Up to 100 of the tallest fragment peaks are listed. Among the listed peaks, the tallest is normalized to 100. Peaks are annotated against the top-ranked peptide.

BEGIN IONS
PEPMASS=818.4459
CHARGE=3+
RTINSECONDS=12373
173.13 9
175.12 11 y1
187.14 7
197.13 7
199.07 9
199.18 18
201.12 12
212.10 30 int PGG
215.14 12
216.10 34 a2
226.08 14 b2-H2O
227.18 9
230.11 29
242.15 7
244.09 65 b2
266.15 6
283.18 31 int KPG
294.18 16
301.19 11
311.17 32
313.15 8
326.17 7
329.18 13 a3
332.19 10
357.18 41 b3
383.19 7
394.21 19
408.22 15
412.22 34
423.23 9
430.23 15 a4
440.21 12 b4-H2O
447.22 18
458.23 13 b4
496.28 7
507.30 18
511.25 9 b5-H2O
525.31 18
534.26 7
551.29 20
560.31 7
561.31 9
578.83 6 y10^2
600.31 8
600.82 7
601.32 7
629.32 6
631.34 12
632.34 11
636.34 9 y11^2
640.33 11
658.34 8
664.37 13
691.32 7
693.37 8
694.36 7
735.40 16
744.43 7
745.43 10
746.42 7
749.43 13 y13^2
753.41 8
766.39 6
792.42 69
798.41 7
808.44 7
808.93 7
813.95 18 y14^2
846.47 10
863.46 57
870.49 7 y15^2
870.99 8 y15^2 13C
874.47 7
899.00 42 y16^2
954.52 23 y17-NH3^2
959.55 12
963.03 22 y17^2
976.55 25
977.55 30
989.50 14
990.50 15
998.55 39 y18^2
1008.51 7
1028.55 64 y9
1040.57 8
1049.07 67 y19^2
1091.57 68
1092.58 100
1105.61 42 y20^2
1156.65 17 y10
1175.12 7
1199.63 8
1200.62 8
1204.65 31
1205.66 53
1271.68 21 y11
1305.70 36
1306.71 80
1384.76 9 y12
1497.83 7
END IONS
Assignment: NELTAQGIELIDKPGGITEWIR
Confidence: 0.90
PTMs: none
Intensity explained: 36%
Cleavages seen: 13 of 21
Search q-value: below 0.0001

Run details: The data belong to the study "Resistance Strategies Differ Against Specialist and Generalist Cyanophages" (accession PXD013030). Experimental condition: organism: Synechococcus; treatment: cyanophage infection. Digested with trypsin. Instrument: Q Exactive, HCD.